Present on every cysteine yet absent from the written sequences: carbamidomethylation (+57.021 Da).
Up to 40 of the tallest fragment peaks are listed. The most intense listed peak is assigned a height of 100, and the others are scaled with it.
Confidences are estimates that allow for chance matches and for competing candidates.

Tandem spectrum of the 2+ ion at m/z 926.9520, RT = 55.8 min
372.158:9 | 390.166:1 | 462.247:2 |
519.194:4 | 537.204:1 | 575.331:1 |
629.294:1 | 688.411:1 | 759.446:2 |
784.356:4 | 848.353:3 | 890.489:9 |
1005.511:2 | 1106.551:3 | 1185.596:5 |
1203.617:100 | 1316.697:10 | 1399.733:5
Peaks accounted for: y(3) = 462.247, y(4) = 575.331, y(5) = 688.411, y(6) = 759.446, y(7) = 890.489, y(8) = 1005.511, y(9) = 1106.551, y(10) = 1203.617, y(11) = 1316.697, b(3) = 390.166, b(4) = 537.204, y(10)-H2O = 1185.596, y(12)-CH4SO = 1399.733, b(3)-H2O = 372.158, b(4)-H2O = 519.194, int PTDMAL = 629.294
Ranked matches: {"ELM[Oxidation]M[Oxidation]LPTDMALLWTR": "99%"}
Molecular formula: C81H133N19O24S3 | Error: -2.1 ppm | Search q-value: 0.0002 | Order not shown by the fragments: E1-M3, W13-R15

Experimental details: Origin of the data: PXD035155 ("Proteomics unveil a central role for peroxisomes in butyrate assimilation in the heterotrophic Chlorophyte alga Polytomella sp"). This one is from Polytomella sp. SAG 198.80. Proteins were subjected to digestion with trypsin. Recorded on Q Exactive HF.